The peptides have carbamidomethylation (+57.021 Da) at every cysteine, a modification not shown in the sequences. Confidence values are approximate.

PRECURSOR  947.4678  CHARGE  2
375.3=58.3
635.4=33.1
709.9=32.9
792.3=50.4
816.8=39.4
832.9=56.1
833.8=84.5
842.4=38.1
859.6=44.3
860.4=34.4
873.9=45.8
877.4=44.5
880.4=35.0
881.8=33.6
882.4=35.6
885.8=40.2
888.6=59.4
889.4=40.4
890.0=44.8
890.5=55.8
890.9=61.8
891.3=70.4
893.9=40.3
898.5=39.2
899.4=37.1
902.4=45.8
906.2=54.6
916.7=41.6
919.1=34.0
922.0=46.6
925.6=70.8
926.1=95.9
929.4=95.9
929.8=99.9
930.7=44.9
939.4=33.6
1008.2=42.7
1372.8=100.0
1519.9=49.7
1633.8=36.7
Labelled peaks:
- y3, 375.3
- y5, 635.4
- y7, 877.4
- y12^2, 709.9
- b7, 859.6
- b12, 1372.8
- b13, 1519.9
- b14, 1633.8
Peptide call: TCVDRINSANQIFNNK
Estimated confidence: almost certain, 99%
Close rivals: none
Chemical formula: C78H128N26O27S
Monoisotopic mass: 1892.9163 Da
Explained intensity: 20%
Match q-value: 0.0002

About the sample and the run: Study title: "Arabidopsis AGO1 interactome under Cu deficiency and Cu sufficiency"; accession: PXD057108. In terms of species, the sample is from Arabidopsis thaliana. Conditions of this sample: strain: Col-0; material: seedlings; time: 12 days growth; extract: Strep-Tactin affinity purification of TST-AGO1 complexes. Proteolysis was carried out with trypsin. Spectra from Orbitrap Fusion, fragmentation method CID. MS2 resolution: low (0.5 m/z tolerance).